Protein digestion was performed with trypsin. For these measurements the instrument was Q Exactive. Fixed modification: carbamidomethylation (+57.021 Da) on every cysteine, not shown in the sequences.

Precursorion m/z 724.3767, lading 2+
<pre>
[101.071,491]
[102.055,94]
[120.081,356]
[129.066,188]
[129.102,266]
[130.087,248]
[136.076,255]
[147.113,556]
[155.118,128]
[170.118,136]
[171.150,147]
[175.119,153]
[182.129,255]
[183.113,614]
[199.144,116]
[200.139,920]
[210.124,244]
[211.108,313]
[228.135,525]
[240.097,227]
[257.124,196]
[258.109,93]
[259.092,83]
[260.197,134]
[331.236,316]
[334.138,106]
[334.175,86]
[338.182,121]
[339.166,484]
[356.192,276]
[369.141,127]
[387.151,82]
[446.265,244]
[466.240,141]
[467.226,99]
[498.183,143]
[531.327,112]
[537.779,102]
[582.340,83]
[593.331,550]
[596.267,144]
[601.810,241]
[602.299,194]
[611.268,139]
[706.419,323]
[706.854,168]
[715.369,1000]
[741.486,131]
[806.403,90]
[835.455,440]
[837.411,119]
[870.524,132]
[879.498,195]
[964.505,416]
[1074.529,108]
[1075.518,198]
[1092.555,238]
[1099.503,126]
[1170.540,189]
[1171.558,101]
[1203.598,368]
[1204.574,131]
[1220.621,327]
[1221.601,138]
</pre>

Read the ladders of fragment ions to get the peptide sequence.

The precursor's neutral mass is 1446.739 Da, given m/z 724.3767 and charge 2+.

y series, C-terminal end first, starting from the mass of water plus a proton (19.018):
y1 147.113: +128.095 = K
y2 260.197: +113.084 = L/I
y3 331.236: +71.039 = A
y4 446.265: +115.029 = D
y5 593.331: +147.066 = F
y6 706.419: +113.088 = L/I
y7 835.455: +129.036 = E
y8 964.505: +129.050 = E
y9 1092.555: +128.050 = Q
y10 1220.621: +128.066 = Q
From the final y ion to the whole peptide (MH+): 227.13 = a gap that fits A + R, or L/I + N, or Q + V (order open)

b ions: N-terminus first, starting mass one proton (1.007):
b2 228.135: +227.128 = a gap that fits A + R, or L/I + N, or Q + V (order open)
b3 356.192: +128.057 = Q

Putting the steps together: [227.128 Da]QQEELFDALK. This is not a full sequence. Any L could be I.

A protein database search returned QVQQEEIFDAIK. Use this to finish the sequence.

Gap 227.128 -> QV (227.127)
Calculated mass 1446.735 Da; observed 1446.739 Da.

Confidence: 99%
Peak annotations: 147.113 y1 | 260.197 y2 | 331.236 y3 | 446.265 y4 | 593.331 y5 | 706.419 y6 | 835.455 y7 | 964.505 y8 | 1092.555 y9 | 1220.621 y10 | 228.135 b2 | 356.192 b3 | 129.102 y1-H2O | 130.087 y1-NH3 | 1074.529 y9-H2O | 1075.518 y9-NH3 | 537.779 y9-H2O++ | 1203.598 y10-NH3 | 601.810 y10-H2O++ | 602.299 y10-NH3++ | 210.124 b2-H2O | 211.108 b2-NH3 | 338.182 b3-H2O | 339.166 b3-NH3 | 466.240 b4-H2O | 467.226 b4-NH3 | 596.267 b5-NH3 | 837.411 b7-H2O | 1099.503 b9-H2O | 1170.540 b10-H2O | 101.071 a1 | 200.139 a2 | 715.369 precursor-H2O++ | 240.097 int QE-H2O | 257.124 int QQ | 258.109 int QE | 259.092 int EE | 334.138 int FDA | 369.141 int QEE-H2O | 387.151 int QEE | 102.055 immonium E | 120.081 immonium F